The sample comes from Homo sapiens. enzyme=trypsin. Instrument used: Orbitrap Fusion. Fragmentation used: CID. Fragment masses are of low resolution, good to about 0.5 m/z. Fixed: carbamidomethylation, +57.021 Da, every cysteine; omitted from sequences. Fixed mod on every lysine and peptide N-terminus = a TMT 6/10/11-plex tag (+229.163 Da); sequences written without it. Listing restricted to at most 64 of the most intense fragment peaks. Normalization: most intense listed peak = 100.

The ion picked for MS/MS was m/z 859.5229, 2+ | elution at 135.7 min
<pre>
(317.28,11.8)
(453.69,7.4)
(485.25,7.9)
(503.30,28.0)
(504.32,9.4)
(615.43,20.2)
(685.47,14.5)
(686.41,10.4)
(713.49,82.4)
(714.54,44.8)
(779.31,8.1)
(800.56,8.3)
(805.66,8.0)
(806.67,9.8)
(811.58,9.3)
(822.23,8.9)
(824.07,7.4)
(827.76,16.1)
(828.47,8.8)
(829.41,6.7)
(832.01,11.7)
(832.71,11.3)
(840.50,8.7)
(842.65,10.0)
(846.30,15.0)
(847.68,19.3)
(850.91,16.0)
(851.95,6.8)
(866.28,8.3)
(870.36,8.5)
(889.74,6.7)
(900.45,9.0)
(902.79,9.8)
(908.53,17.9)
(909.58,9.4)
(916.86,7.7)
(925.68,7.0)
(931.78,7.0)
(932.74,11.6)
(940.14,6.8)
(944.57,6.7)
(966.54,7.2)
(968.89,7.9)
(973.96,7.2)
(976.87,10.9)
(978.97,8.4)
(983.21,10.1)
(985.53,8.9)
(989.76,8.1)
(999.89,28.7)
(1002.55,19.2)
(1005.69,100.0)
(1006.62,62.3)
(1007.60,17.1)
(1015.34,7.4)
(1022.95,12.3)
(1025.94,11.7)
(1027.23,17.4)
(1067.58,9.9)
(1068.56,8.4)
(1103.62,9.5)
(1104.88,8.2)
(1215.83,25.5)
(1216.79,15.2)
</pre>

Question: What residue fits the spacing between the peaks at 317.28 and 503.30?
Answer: The gap comes to 186.02. The residue that fits is tryptophan (W), residue mass 186.08.

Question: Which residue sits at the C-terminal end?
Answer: K = lysine.

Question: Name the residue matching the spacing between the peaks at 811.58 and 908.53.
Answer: The separation is 96.95, consistent with proline (P) at residue mass 97.05.

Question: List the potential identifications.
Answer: SWPIPPPVPAAK [0.99]

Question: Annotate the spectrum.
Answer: y(4) (615.43) | y(5) (714.54) | y(6) (811.58) | y(7) (908.53) | y(8) (1005.69) | y(10) (1215.83) | b(1) (317.28) | b(2) (503.30) | b(4) (713.49) | b(8) (1103.62) | b(2)-H2O (485.25) | a(4) (685.47) | b(2) iso1 (504.32) | y(7) iso1 (909.58) | y(8) iso1 (1006.62) | y(10) iso1 (1216.79)